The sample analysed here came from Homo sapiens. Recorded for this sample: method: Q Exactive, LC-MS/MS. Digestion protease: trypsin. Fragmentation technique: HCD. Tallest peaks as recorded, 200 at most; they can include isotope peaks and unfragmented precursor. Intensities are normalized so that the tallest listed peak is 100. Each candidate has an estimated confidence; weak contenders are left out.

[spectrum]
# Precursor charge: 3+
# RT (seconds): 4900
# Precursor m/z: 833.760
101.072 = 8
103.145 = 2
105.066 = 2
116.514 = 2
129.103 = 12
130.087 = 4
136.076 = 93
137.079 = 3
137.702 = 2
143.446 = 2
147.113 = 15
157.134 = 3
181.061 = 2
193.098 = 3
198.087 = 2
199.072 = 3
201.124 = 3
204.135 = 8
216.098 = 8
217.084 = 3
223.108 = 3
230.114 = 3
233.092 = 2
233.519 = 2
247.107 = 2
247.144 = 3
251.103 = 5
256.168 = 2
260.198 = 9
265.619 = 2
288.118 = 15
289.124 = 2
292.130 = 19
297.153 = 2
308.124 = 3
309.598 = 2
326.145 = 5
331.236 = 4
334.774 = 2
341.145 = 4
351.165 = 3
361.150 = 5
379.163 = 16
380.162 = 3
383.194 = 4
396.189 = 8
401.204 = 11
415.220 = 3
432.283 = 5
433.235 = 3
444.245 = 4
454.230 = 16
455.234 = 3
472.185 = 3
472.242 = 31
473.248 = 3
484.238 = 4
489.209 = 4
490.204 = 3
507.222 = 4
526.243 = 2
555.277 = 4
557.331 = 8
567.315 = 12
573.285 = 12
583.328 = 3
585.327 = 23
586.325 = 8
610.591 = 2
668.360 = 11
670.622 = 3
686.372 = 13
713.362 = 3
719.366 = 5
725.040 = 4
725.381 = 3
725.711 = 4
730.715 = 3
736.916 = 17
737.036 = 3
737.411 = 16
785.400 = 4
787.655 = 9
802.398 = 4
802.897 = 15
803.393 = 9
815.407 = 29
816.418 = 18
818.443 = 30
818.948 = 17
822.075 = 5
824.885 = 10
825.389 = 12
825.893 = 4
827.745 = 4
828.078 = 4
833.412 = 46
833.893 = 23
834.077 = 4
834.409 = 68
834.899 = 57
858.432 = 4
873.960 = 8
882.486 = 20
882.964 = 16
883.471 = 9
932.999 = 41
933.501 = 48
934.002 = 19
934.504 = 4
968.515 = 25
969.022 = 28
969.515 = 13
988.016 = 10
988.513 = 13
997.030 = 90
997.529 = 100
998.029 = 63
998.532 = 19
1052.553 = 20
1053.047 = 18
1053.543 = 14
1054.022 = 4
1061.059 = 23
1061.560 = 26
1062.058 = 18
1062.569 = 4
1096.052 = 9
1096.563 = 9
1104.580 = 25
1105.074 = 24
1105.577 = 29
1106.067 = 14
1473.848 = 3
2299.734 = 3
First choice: AGYSQGATQYTQAQQTRQVTAIK
Confidence: very strong, 99%
Modifications: none | Molecular formula: C106H171N33O37 | Calculated monoisotopic mass: 2498.2514 Da | Intensity explained: 59% | Measured neutral mass: 2498.258 Da | Residues the ladder does not order: A1-Y3, T8-Q9, T11-V19
Annotated peaks:
a2: 101.072
y1-H2O: 129.103
y1-NH3: 130.087
Imm-Y: 136.076
Imm-Y M+1: 137.079
y1: 147.113
internal SQ-H2O: 198.087
internal VT: 201.124
internal SQ: 216.098
internal YS-CO: 223.108
internal TQ: 230.114
internal YS-H2O: 233.092
internal YS: 251.103
y2: 260.198
b3: 292.130
internal GYS: 308.124
y3: 331.236
a4: 351.165
b4-H2O: 361.150
b4: 379.163
b4 M+1: 380.162
y4: 432.283
b5-H2O: 489.209
b5: 507.222
y13++: 736.916
y13++ M+1: 737.411
y14++: 818.443
y14++ M+1: 818.948
y15-NH3++: 873.960
y16++: 932.999
y16++ M+1: 933.501
y16++ M+2: 934.002
y16++ M+3: 934.504
y17++: 968.515
y17++ M+1: 969.022
y18-H2O++: 988.016
y18-H2O++ M+1: 988.513
y18++: 997.030
y18++ M+1: 997.529
y18++ M+2: 998.029
y18++ M+3: 998.532
y19-NH3++: 1052.553
y19-NH3++ M+1: 1053.047
y19-NH3++ M+2: 1053.543
y19++: 1061.059
y19++ M+1: 1061.560
y19++ M+2: 1062.058
y19++ M+3: 1062.569
y20-NH3++: 1096.052
y20-NH3++ M+1: 1096.563
y20++: 1104.580
y20++ M+1: 1105.074
y20++ M+2: 1105.577